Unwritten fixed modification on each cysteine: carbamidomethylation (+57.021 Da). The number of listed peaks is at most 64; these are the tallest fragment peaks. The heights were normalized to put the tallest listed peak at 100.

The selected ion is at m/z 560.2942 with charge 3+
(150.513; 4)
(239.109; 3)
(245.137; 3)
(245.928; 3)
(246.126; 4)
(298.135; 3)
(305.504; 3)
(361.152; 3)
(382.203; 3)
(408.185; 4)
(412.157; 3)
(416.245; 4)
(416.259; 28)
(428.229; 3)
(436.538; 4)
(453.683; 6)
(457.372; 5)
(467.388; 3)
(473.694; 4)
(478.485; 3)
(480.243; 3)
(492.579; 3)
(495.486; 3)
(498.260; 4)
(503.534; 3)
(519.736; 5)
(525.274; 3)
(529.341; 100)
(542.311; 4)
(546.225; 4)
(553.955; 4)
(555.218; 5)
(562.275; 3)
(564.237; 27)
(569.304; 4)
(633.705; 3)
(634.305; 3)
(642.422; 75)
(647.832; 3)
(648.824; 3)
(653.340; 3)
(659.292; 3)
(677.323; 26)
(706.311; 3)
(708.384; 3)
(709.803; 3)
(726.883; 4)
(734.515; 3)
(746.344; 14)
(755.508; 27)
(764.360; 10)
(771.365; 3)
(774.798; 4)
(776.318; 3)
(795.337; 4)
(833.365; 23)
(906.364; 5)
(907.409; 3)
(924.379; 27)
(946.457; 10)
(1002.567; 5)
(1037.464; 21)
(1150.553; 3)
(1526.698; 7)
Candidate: EHPEALSCLLLQLR
ID confidence: high
PTMs: only the fixed ones
Precursor error: -15.7 ppm
Bond coverage: 7 of 13
Protein match: Integrator complex subunit 3 (INTS3, Q68E01)
Residues: 836-849
Species: Homo sapiens
Precursor neutral mass: 1677.861 Da
Residues whose order the peaks leave open: E1-A5, Q12-R14
Assignments: 239.11 = a2+ | 298.14 = internal PEA | 361.15 = internal LSC | 416.26 = y3+ | 453.68 = b8-H2O++ | 529.34 = y4+ | 546.23 = b5-H2O+ | 564.24 = b5+ | 642.42 = y5+ | 677.32 = b6+ | 746.34 = b7-H2O+ | 755.51 = y6+ | 764.36 = b7+ | 906.36 = b8-H2O+ | 924.38 = b8+ | 1002.57 = y8+ | 1037.46 = b9+ | 1150.55 = b10+

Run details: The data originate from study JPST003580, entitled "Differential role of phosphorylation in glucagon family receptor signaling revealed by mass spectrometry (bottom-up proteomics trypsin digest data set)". Species sampled: Homo sapiens. Recorded for this sample: strain: FreeStyle 293-F; material: cells; treatment: GIP (1-42); dose: 1 µM; time: 10 min. The protease used was trypsin.